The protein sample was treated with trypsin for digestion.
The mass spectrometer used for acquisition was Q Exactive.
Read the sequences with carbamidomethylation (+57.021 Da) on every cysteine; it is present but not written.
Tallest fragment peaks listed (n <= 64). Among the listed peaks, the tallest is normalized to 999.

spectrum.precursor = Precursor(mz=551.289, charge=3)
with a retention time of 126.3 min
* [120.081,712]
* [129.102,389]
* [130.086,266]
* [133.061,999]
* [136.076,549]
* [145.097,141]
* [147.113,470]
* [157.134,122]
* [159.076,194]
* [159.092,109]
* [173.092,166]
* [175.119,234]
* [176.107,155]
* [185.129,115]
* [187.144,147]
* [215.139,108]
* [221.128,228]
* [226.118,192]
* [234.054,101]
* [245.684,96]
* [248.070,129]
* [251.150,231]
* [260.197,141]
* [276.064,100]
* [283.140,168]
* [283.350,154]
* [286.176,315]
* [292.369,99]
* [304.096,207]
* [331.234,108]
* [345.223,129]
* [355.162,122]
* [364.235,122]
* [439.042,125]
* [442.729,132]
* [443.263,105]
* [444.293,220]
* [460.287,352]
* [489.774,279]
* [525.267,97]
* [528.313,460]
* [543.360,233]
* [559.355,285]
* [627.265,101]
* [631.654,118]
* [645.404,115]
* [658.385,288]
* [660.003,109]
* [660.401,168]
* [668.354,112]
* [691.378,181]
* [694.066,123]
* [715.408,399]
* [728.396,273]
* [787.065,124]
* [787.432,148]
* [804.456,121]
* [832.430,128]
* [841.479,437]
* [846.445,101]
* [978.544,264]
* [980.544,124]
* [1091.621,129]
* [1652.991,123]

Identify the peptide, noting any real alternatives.
1. DCTALLHLYYAALK: 0.99

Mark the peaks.
129.102: y1-H2O
130.086: y1-NH3
136.076: immonium Y
147.113: y1
248.070: a2
260.197: y2
276.064: b2
286.176: int. TAL
331.234: y3
364.235: int. LLH
489.774: y8²⁺
728.396: y6
841.479: y7
978.544: y8
1091.621: y9

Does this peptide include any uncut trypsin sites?
None present.

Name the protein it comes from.
FAD synthase (A0A8C4F400), residues 358 to 371 (other genes whose proteins hold it: 1).

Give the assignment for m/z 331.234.
m/z 331.234 is labelled y3, which refers to the last 3 residues (ALK), charge 1+.

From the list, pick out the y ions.
y1, y2, y3, y6, y7, y8 and y9.